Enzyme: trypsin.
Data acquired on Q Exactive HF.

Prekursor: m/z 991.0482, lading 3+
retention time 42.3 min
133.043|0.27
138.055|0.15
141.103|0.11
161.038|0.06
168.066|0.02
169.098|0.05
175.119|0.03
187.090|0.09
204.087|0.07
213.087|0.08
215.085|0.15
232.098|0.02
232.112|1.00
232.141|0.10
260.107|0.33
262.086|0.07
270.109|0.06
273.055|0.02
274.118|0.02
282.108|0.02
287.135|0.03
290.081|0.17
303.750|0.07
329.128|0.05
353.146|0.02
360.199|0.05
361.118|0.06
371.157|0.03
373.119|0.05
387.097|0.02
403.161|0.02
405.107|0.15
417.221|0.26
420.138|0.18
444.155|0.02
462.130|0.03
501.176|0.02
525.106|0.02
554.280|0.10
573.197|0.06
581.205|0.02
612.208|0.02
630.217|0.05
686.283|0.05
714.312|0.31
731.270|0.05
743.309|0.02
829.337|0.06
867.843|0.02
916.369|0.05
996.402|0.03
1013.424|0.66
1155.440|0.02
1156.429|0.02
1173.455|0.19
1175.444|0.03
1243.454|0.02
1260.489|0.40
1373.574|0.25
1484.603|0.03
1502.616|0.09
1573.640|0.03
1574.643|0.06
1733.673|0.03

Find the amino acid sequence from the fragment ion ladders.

For precursor m/z 991.0482 and charge 3+: neutral mass 2970.123 Da.

Reading the y ions from the C-terminus, with water plus a proton (19.018) as the start:
y1 175.119: +156.101 = R
y2 232.141: +57.022 = G
y3 360.199: +128.058 = Q
y4 417.221: +57.022 = G
y5 554.280: +137.059 = H
y6 714.312: +160.032 = C(+57.02)
y7 829.337: +115.025 = D
y8 916.369: +87.032 = S
y9 1013.424: +97.055 = P
y10 1173.455: +160.031 = C(+57.02)
y11 1260.489: +87.034 = S
y12 1373.574: +113.085 = L/I
y13 1502.616: +129.042 = E
y14 1573.640: +71.024 = A
y15 1733.673: +160.033 = C(+57.02)
Subtracting the last y ion from MH+: 1237.46 = an unassigned stretch

Start at 1.007 (a proton) and follow the b series from the N-terminus:
b2 260.107: +259.100 = a mass that would fit C(+57.02) + V, or M + Q
b3 420.138: +160.031 = C(+57.02)

Between the cleavages of b 420.138 and y 1733.673, by the precursor mass: 818.33 = an unassigned stretch

These steps get as far as <gap 259.100>C[Carbamidomethyl]<gap 818.33>C[Carbamidomethyl]AELSC[Carbamidomethyl]PSDC[Carbamidomethyl]HGQGR, leaving the gaps open. L = Leu or Ile.

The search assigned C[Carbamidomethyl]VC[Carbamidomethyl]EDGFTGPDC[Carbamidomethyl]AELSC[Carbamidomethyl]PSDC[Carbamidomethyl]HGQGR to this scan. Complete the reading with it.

- C[Carbamidomethyl]V: calculated 259.099, observed 259.100
- EDGFTGPD: calculated 818.308, observed 818.33
The peptide's calculated mass is 2970.110 Da.

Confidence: very strong, 99%
Interpreted peaks: 133.043 is a1 | 175.119 is y1 | 213.087 is internal PD | 232.112 is a2 | 232.141 is y2 | 260.107 is b2 | 262.086 is internal C[Carbamidomethyl]E-CO | 270.109 is internal GPD | 290.081 is internal C[Carbamidomethyl]E | 360.199 is y3 | 361.118 is internal C[Carbamidomethyl]AE | 371.157 is internal TGPD | 373.119 is internal PDC[Carbamidomethyl] | 387.097 is internal C[Carbamidomethyl]ED-H2O | 405.107 is internal C[Carbamidomethyl]ED | 417.221 is y4 | 420.138 is b3 | 444.155 is internal PDC[Carbamidomethyl]A | 462.130 is internal C[Carbamidomethyl]EDG | 554.280 is y5 | 573.197 is internal PDC[Carbamidomethyl]AE | 686.283 is internal PDC[Carbamidomethyl]AEL | 714.312 is y6 | 829.337 is y7 | 916.369 is y8 | 996.402 is y9-NH3 | 1013.424 is y9 | 1155.440 is y10-H2O | 1156.429 is y10-NH3 | 1173.455 is y10 | 1243.454 is y11-NH3 | 1260.489 is y11 | 1373.574 is y12 | 1484.603 is y13-H2O | 1502.616 is y13 | 1573.640 is y14 | 1574.643 is y14 isotope | 1733.673 is y15